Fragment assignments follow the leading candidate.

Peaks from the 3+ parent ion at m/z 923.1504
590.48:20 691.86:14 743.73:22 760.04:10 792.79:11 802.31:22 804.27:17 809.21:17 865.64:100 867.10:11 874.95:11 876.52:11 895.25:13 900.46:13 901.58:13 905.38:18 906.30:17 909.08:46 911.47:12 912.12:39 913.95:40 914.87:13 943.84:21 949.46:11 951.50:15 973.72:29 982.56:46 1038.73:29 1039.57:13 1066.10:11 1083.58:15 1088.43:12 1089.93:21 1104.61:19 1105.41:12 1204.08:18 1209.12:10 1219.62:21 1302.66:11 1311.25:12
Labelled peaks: {"y5": 590.48, "y8": 951.50, "y9": 1038.73, "b9": 1104.61, "b10": 1219.62, "b14^2+": 809.21, "b15^2+": 865.64, "b16^2+": 909.08, "b17^2+": 982.56, "b19^2+": 1089.93, "b21^2+": 1204.08, "b23^2+": 1311.25, "b8-NH3": 901.58, "b17-H2O^2+": 973.72, "y9 M+1": 1039.57}
Proposed sequence: LVQDLLHVWDPEGNLSFLTDNTIK
How sure: high, 90%
Molecular formula: C126H195N31O39 | Monoisotopic mass: 2766.4228 Da | Precursor error: +2.4 ppm | Share of listed intensity explained: 52% | Backbone bonds with an ion: 9 of 23 | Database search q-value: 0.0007 | Observed mass: 2766.429 Da | Order taken from the database: L1-W9, P11-N14, L18-T19, D20-N21, T22-I23

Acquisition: Organisms in this study: Bathymodiolus thermophilus and Bathymodiolus azoricus. Sample details: material: gill tissue. The proteins were cleaved with trypsin. Fragment tolerance: 0.5 m/z.